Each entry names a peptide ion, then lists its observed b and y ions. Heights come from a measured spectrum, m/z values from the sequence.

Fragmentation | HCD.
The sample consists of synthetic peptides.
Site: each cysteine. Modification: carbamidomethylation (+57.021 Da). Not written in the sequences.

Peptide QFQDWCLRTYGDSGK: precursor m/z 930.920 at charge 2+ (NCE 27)
147.11 41 y(1)
204.13 16 y(2)
276.13 28 b(2)
291.17 100 y(3)
404.19 18 b(3)
463.21 27 y(5)
626.28 28 y(6)
671.81 68 y(11)^2+
793.36 34 y(13)^2+
857.87 22 b(14)^2+
866.89 23 y(14)^2+
996.51 24 y(9)
1156.54 20 y(10)
1342.62 48 y(11)
1455.65 18 b(11)
1457.65 32 y(12)
1570.67 36 b(12)

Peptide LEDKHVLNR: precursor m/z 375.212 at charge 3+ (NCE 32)
175.12 22 y(1)
243.13 5 b(2)
251.16 1 y(4)^2+
289.16 19 y(2)
312.16 1 b(5)^2+
319.69 66 y(5)^2+
358.16 1 b(3)
383.74 15 y(6)^2+
402.25 76 y(3)
441.25 11 y(7)^2+
486.26 1 b(4)
501.31 100 y(4)
505.77 11 y(8)^2+
623.31 1 b(5)
638.37 71 y(5)
722.38 1 b(6)
766.47 3 y(6)
881.50 1 y(7)

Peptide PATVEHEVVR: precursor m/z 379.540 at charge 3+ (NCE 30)
169.10 38 b(2)
175.12 42 y(1)
270.14 14 b(3)
274.19 13 y(2)
318.16 17 b(6)^2+
320.18 76 y(5)^2+
369.21 6 b(4)
373.26 50 y(3)
382.68 6 b(7)^2+
384.70 34 y(6)^2+
434.24 49 y(7)^2+
484.76 69 y(8)^2+
498.26 19 b(5)
502.30 100 y(4)
520.28 85 y(9)^2+
639.36 80 y(5)
768.40 83 y(6)
867.47 25 y(7)

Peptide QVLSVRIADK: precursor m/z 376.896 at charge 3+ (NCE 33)
147.11 100 y(1)
262.14 15 y(2)
333.18 8 y(3)
351.22 10 y(6)^2+
394.73 67 y(7)^2+
446.26 9 y(4)
451.28 32 y(8)^2+
491.79 12 b(9)^2+
602.36 16 y(5)
701.43 10 y(6)
788.46 49 y(7)
901.55 6 y(8)

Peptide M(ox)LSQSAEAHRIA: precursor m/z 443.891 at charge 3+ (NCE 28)
203.14 2 y(2)
248.65 12 y(4)^2+
261.13 16 b(2)
284.17 22 y(5)^2+
348.16 3 b(3)
348.69 8 y(6)^2+
359.24 16 y(3)
384.21 11 y(7)^2+
427.73 34 y(8)^2+
476.22 3 b(4)
491.76 12 y(9)^2+
496.30 28 y(4)
535.27 100 y(10)^2+
563.25 2 b(5)
567.34 30 y(5)
591.81 23 y(11)^2+
696.38 24 y(6)
767.42 10 y(7)
854.45 27 y(8)

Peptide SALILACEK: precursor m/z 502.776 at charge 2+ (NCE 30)
147.11 12 y(1)
159.08 25 b(2)
272.16 46 b(3)
276.16 5 y(2)
385.24 9 b(4)
436.19 16 y(3)
507.22 41 y(4)
620.31 100 y(5)
733.39 59 y(6)
846.48 24 y(7)

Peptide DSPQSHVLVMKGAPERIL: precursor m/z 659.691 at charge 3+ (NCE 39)
132.10 41 y(1)
203.07 9 b(2)
245.19 8 y(2)
401.29 12 y(3)
442.27 12 y(8)^2+
627.38 59 y(5)
698.42 11 y(6)
751.34 14 b(7)
755.44 100 y(7)
864.42 12 b(8)
883.54 32 y(8)
963.49 8 b(9)
1014.58 26 y(9)
1113.64 12 y(10)
1226.73 16 y(11)

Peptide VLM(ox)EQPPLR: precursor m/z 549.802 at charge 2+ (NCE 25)
175.12 4 y(1)
213.16 21 b(2)
241.66 1 y(4)^2+
288.20 1 y(2)
360.20 14 b(3)
385.26 6 y(3)
443.73 47 y(7)^2+
482.31 100 y(4)
489.24 9 b(4)
500.27 37 y(8)^2+
610.37 22 y(5)
617.30 23 b(5)
714.35 1 b(6)
739.41 41 y(6)
886.45 56 y(7)
924.49 1 b(8)
999.53 3 y(8)

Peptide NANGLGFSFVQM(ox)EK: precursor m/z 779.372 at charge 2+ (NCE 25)
147.11 4 y(1)
186.09 26 b(2)
276.16 5 y(2)
300.13 8 b(3)
357.15 29 b(4)
423.19 13 y(3)
470.24 17 b(5)
527.26 4 b(6)
544.76 1 y(9)^2+
551.25 23 y(4)
601.30 2 y(10)^2+
629.81 2 y(11)^2+
650.32 15 y(5)
674.33 4 b(7)
686.83 10 y(12)^2+
722.35 3 y(13)^2+
761.36 2 b(8)
797.39 20 y(6)
884.42 49 y(7)
908.43 1 b(9)
1007.49 3 b(10)
1031.49 23 y(8)
1088.51 100 y(9)
1135.55 1 b(11)
1201.59 11 y(10)
1258.61 24 y(11)
1282.59 1 b(12)
1372.66 8 y(12)
1411.63 1 b(13)

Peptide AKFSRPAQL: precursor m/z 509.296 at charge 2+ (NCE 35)
132.10 3 y(1)
200.14 16 b(2)
260.16 2 y(2)
295.67 1 b(5)^2+
331.20 1 y(3)
347.21 6 b(3)
379.72 1 b(7)^2+
428.25 6 y(4)
434.24 1 b(4)
443.75 4 b(8)^2+
473.78 9 y(8)^2+
584.35 4 y(5)
590.34 4 b(5)
671.38 29 y(6)
758.43 3 b(7)
818.45 100 y(7)
886.49 2 b(8)
946.55 1 y(8)